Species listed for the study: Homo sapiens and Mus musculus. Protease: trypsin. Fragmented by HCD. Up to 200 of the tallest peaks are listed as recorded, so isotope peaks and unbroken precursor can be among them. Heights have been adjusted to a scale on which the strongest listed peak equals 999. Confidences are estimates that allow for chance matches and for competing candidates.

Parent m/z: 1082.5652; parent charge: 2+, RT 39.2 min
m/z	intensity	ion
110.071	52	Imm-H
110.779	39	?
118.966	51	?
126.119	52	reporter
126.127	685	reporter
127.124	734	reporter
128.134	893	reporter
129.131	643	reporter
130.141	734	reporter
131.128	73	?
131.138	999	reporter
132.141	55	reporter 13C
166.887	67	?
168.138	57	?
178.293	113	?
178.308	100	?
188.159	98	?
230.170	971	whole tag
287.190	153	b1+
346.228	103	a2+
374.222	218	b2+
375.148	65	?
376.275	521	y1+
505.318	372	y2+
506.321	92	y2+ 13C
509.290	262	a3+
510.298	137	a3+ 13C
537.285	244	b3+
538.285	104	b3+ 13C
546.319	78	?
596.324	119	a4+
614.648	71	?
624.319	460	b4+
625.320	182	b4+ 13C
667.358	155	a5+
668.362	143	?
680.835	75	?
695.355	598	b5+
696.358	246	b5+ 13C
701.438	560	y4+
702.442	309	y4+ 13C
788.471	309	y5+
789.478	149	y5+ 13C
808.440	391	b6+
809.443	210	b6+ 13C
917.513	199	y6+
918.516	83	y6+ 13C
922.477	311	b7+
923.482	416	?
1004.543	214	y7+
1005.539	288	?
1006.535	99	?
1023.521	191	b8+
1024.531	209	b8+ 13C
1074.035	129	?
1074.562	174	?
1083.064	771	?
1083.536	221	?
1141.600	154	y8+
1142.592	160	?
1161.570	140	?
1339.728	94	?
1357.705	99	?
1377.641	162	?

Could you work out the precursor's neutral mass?
2163.116 Da, i.e. (m/z − 1.00728) × 2.

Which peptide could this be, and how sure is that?
[+229.1629]-GSYSALNTHSESPVEK[+229.1629] (99%)

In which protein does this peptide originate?
Protein RRP5 homolog (Pdcd11, Q6NS46, Mus musculus), residues 1138 to 1153.

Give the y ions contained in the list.
y1, y2, y4, y5, y6, y7 and y8.

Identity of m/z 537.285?
m/z 537.285 represents b3+, namely the first 3 residues (GSY), charge 1+.